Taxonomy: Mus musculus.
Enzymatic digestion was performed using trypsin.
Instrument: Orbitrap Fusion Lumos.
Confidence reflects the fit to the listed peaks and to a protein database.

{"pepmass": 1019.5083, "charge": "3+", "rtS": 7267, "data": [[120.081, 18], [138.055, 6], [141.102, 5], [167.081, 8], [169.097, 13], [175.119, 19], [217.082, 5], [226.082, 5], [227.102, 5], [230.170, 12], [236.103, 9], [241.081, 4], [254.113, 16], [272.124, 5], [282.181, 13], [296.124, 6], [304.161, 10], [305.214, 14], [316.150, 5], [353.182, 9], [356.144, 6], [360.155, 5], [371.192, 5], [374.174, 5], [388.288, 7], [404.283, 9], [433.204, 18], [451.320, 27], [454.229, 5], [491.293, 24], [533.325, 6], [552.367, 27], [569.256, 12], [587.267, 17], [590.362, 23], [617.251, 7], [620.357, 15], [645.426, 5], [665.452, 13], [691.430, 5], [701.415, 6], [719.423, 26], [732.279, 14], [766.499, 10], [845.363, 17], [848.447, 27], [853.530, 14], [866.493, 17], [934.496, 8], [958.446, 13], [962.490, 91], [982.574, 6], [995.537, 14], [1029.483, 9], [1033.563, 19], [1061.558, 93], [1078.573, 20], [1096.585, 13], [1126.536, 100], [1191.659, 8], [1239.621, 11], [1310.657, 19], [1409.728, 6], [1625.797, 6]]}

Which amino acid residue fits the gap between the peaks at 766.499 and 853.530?
The distance between the peaks is 87.031, which fits the residue mass of serine (S), 87.032.

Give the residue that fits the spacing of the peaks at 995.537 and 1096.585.
Observed 101.048, residue mass 101.048, matched to threonine (T).

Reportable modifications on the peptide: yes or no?
Yes. Modification list: a TMTpro tag on the N-terminus, phosphorylation on S12 and a TMTpro tag on K21.

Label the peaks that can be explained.
552.367 y2, 451.320 y1, 719.423 b4, 1078.573 b7-H2O, 120.081 imm F, 866.493 b5, 620.357 b3, 853.530 y5, 305.214 cleaved tag, 995.537 b6, 1096.585 b7, 665.452 y3, 766.499 y4, 404.283 b1, 1191.659 b8-H2O, 701.415 b4-H2O, 533.325 b2, 982.574 y6, 356.144 internal PEE, 691.430 a4, 316.150 internal ESV

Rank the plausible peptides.
1) [TMTpro]-VESVFETLVEDS[Phospho]PEEESTLTK[TMTpro], near certain

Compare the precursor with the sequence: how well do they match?
From the calculated m/z, 1019.5080, an error of +0.2 ppm follows.